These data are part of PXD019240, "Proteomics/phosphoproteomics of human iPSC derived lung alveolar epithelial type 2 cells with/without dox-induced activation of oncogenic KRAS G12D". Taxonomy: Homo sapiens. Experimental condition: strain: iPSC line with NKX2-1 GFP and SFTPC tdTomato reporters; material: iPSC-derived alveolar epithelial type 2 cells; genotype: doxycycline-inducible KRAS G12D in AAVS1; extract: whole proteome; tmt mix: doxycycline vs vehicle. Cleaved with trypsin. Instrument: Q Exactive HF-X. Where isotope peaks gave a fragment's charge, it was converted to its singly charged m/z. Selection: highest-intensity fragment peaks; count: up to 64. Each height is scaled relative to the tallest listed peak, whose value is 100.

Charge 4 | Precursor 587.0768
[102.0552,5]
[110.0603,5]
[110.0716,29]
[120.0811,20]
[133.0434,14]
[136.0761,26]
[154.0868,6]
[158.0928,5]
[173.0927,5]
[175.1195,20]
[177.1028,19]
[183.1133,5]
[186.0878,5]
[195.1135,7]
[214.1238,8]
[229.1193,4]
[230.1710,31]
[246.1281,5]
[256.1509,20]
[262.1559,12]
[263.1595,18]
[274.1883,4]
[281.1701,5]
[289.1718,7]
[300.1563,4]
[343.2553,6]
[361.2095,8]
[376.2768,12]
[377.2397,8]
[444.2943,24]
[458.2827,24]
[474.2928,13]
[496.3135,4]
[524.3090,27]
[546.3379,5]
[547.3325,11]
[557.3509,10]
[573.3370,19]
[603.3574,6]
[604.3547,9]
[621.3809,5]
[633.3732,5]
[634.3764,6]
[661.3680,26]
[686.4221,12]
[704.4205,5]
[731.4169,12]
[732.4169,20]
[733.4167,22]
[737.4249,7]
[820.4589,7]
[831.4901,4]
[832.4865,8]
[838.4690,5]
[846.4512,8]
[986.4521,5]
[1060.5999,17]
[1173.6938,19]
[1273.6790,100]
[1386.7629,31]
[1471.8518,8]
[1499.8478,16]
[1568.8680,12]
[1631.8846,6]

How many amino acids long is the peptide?
Residues: 18.

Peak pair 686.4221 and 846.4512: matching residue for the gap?
The two peaks differ by 160.0291; this matches cysteine (C) with carbamidomethylation, residue mass 160.0306.

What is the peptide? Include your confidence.
#1 [+229.1629]-IDVPANRYDLLC[+57.0215]LEGLVR (0.99)

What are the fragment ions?
imm. E at 102.0552; imm. C(cam) at 133.0434; imm. Y at 136.0761; y1-NH3 at 158.0928; y1 at 175.1195; whole tag at 230.1710; y2 at 274.1883; internal LEG at 300.1563; b1 at 343.2553; y4 at 444.2943; b2 at 458.2827; b3 at 557.3509; y5 at 573.3370; y6 at 686.4221; y7 at 846.4512; b9 at 1273.6790; b10 at 1386.7629; a11 at 1471.8518; b11 at 1499.8478